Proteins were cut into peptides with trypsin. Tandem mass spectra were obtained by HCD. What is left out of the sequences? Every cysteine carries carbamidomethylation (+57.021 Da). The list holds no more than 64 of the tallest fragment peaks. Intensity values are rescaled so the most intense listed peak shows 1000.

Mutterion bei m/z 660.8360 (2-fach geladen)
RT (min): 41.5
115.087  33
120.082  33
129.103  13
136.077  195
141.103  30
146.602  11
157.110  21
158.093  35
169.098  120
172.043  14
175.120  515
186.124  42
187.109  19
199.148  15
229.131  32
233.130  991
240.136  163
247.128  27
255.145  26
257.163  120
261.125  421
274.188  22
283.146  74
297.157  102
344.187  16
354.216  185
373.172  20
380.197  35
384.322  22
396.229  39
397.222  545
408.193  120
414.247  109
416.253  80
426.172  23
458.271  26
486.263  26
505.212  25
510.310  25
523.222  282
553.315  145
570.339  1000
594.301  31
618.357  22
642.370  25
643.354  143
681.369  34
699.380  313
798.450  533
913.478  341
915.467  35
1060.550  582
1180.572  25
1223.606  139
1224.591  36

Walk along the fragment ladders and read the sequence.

Converting the precursor at m/z 660.8360 (2+) to neutral mass gives 1319.657 Da.

y series | from C-terminus | start H2O + H+ (19.018):
y1 175.120: +156.102 = R
y2 274.188: +99.068 = V
y(n) 570.339: +296.151 = a gap that this step does not resolve
y(n) 699.380: +129.041 = E
y(n) 798.450: +99.070 = V
y(n) 913.478: +115.028 = D
y(n) 1060.550: +147.072 = F
y(n) 1223.606: +163.056 = Y
MH+ exceeds the last y ion by 97.06, corresponding to P

b ladder (N-terminus first), start = proton (1.007):
b2 261.125: +260.118 = a gap (could be L/I + M(+15.99), or P + Y, in either order)
b3 408.193: +147.068 = F
b4 523.222: +115.029 = D

These singly charged ions give only part of the sequence: PYFDVE<296.151>VR.

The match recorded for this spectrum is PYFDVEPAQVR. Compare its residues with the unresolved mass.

296.151 Da is PAQ, whose residues add up to 296.148.
Its calculated mass is 1319.651 Da, and the precursor gives 1319.657.

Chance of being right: 99%
Annotated peaks:
120.08: imm F
136.08: imm Y
141.10: int(PA-CO)
157.11: y1-H2O
158.09: y1-NH3
169.10: int(PA)
175.12: y1
233.13: a2
257.16: y2-NH3
261.13: b2
274.19: y2
297.16: int(PAQ)
380.20: a3
396.23: int(PAQV)
408.19: b3
505.21: b4-H2O
523.22: b4
553.32: y5-NH3
570.34: y5
681.37: y6-H2O
699.38: y6
798.45: y7
913.48: y8
1060.55: y9
1223.61: y10